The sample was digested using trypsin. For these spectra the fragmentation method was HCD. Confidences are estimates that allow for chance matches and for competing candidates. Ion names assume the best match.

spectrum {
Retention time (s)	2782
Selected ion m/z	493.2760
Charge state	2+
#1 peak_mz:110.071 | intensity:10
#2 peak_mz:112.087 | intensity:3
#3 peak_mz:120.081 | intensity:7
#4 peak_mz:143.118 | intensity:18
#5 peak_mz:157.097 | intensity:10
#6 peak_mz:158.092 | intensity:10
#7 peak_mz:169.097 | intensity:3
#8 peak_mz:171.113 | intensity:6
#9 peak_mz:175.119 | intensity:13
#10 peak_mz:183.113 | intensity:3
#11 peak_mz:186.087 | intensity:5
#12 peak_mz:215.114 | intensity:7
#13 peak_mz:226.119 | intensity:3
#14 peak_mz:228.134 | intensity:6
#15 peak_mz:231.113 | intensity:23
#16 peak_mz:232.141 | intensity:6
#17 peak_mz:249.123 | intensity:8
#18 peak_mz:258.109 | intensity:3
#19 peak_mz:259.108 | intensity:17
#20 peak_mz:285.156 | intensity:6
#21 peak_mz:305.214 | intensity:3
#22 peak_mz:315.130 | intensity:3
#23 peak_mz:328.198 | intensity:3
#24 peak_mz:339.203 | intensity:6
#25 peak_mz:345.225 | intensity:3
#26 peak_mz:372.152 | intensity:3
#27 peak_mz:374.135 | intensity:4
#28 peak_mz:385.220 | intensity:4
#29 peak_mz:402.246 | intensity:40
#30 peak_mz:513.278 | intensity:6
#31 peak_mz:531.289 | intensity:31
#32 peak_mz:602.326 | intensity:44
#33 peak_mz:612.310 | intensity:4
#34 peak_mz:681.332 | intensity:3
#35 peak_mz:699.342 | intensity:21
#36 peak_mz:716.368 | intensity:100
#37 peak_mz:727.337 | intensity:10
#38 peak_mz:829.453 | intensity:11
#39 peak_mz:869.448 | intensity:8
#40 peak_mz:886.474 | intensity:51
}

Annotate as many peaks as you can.
175.119: y1; 232.141: y2; 345.225: y3; 402.246: y4; 531.289: y5; 602.326: y6; 716.368: y7; 829.453: y8; 886.474: y9; 157.097: b2; 158.092: y1-17; 215.114: y2-17; 328.198: y3-17; 385.220: y4-17; 513.278: y5-18; 699.342: y7-17; 869.448: y9-17; 143.118: internal GI-28; 171.113: internal GI; 186.087: internal NA; 228.134: internal IN; 258.109: internal AEG; 285.156: internal GIN; 315.130: internal NAE; 372.152: internal NAEG; 112.087: immonium R-17

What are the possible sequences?
* VGINAEGLGR (0.99)

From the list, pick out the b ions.
b2.

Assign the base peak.
m/z 716.368 is y7: the last 7 residues (NAEGLGR), charge 1+.